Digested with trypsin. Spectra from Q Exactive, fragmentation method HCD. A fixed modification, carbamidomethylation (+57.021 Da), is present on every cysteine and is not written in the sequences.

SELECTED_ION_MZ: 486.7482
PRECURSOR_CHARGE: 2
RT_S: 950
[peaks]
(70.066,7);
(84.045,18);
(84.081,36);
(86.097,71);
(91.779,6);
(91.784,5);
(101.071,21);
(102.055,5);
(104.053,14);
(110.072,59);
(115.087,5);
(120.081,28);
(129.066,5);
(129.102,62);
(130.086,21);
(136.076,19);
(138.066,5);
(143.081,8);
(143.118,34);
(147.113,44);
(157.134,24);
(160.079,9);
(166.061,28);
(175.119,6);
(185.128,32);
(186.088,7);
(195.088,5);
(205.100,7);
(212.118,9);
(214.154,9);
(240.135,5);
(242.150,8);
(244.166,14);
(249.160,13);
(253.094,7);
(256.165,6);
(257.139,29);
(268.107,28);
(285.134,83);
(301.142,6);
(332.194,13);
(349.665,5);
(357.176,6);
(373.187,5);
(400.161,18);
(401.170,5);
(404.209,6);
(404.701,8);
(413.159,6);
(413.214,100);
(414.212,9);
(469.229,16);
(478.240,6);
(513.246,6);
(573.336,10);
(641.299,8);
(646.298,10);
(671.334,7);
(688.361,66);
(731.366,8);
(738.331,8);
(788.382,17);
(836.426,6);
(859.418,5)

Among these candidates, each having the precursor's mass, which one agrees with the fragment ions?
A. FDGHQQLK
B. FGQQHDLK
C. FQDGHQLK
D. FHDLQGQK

D
Counting the matched b and y ions gives 2 for A, 3 for B, 2 for C and 10 for D.

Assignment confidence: 99%
Matched peaks: 84.045 [immonium Q-NH3], 84.081 [immonium K-NH3], 86.097 [immonium L/I], 101.071 [immonium Q], 110.072 [immonium H], 120.081 [immonium F], 129.102 [y1-H2O], 130.086 [y1-NH3], 147.113 [y1], 186.088 [QG internal], 214.154 [LQ-CO internal], 242.150 [LQ internal], 253.094 [HD internal], 257.139 [a2], 285.134 [b2], 332.194 [y3], 349.665 [b6++], 357.176 [DLQ internal], 400.161 [b3], 404.209 [y7-H2O++], 404.701 [y7-NH3++], 413.214 [y7++], 478.240 [parent-NH3++], 513.246 [b4], 573.336 [y5], 641.299 [b5], 671.334 [y6-NH3], 688.361 [y6]